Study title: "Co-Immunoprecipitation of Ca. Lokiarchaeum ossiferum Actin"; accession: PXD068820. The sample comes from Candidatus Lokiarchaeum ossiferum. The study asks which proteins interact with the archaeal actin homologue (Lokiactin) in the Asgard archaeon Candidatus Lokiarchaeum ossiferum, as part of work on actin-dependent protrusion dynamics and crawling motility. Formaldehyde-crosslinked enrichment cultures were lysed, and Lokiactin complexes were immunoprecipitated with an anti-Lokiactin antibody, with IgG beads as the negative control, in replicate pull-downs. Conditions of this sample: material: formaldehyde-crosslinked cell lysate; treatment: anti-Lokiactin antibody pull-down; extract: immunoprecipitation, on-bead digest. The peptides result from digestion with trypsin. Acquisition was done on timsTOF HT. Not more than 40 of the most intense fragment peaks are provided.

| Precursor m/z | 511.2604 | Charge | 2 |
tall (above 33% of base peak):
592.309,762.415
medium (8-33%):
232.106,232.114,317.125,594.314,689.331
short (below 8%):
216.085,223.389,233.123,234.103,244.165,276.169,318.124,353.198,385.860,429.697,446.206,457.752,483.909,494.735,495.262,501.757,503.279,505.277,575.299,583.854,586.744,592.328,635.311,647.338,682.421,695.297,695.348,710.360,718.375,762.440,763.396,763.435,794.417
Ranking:
  C(cam)VGIPYGGAK 0.60
Identified fragments: 232.114 [a2], 317.125 [b3], 353.198 [y7++], 446.206 [internal PYGGA], 495.262 [y5], 592.309 [y6], 762.415 [y8]